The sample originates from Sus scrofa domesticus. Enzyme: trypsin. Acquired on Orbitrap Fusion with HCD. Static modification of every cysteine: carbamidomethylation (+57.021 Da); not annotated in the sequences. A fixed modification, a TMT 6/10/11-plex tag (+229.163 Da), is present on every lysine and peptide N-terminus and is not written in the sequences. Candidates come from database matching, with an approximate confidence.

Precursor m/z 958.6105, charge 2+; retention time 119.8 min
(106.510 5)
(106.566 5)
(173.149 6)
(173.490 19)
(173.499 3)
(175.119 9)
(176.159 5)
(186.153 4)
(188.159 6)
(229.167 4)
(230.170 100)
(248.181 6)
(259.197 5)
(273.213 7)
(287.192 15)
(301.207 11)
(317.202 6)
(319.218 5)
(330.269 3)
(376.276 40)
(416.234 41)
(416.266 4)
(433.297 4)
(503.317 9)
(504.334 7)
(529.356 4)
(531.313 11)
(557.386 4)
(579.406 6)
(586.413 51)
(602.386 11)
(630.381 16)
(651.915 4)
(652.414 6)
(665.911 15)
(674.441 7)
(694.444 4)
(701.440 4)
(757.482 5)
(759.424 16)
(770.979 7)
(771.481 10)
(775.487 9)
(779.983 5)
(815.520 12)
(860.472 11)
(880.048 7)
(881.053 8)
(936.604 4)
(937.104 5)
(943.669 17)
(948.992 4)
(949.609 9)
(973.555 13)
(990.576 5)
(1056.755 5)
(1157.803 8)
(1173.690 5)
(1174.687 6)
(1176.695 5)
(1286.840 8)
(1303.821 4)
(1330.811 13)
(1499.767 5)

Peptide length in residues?
The peptide is 11 residues long.

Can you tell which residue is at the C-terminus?
Residue: lysine (K).

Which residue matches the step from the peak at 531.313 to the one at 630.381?
The gap equals 99.068 and corresponds to valine (V), which has a residue mass of 99.068.

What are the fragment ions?
mz,ion
376.276,y1
586.413,y3
943.669,y4
1056.755,y5
1157.803,y6
579.406,y6++
1286.840,y7
815.520,y10++
287.192,b1
531.313,b3
630.381,b4
759.424,b5
860.472,b6
973.555,b7
1330.811,b8
665.911,b8++
770.979,b10++
259.197,a1
503.317,a3
602.386,a4
949.609,parent-H2O++
701.440,int ETLK
230.170,tag ion
771.481,b10++ isotope

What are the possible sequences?
GPFVETLKPIK
Estimated confidence: 0.99

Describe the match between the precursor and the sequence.
theoretical_mz=958.6130; error=-2.6 ppm.